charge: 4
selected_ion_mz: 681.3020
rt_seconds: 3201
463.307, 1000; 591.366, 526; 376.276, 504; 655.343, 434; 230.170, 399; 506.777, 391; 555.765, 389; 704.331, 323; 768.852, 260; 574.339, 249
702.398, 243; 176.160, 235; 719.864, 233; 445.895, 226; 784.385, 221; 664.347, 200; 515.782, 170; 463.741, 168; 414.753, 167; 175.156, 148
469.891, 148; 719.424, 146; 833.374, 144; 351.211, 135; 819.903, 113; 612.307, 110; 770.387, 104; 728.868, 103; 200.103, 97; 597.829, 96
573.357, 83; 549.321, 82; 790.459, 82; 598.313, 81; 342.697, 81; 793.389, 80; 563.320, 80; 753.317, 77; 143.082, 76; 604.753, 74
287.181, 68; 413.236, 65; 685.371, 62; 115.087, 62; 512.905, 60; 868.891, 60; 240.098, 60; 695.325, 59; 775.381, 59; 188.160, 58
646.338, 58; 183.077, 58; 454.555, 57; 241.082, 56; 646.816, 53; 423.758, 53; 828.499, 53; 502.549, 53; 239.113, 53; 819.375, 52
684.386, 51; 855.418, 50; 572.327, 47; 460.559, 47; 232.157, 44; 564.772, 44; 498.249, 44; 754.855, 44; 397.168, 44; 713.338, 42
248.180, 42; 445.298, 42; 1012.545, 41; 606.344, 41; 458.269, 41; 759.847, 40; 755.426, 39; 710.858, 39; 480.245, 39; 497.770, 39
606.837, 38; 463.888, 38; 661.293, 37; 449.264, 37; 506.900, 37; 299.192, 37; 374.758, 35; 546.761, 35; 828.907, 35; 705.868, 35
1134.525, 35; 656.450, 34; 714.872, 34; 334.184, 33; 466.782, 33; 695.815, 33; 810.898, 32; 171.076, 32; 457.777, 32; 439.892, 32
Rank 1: (tmt)-S(ph)K(tmt)GDS(ph)DIS(ph)DEEAAQQSK(tmt) (99%)
Mass error: -0.2 ppm
Intensity explained: 42%
Cleavages seen: 9 of 16
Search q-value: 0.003
From protein: Zinc finger CCCH domain-containing protein 13 (ZC3H13, Q5T200)
Protein positions: 1010-1026
Ions assigned:
ion	m/z
cleaved tag	230.170
y2 2+	232.157
y3-H2O 2+	287.181
y4-H2O 2+	351.211
y1	376.276
b1	397.168
b4-H3PO4 2+	414.753
y2-H2O	445.298
y2	463.307
b4 2+	463.741
b5-H3PO4 2+	498.249
b6-H3PO4 2+	555.765
y3-H2O	573.357
y3-NH3	574.339
y3	591.366
b6 2+	604.753
b7-H3PO4 2+	612.307
b2-H3PO4	656.450
b7 2+	661.293
y4-NH3	702.398
y4	719.424
b9-H3PO4 2+	753.317
y5	790.459
b4-H3PO4	828.499

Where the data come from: The sample was prepared from Homo sapiens. The sample: material: biliary tract cancer cells; strain: KKU-100; time: 30 min; extract: Fe(III)-IMAC phosphopeptide enrichment. Protease for the digest: trypsin. Spectra from Q Exactive.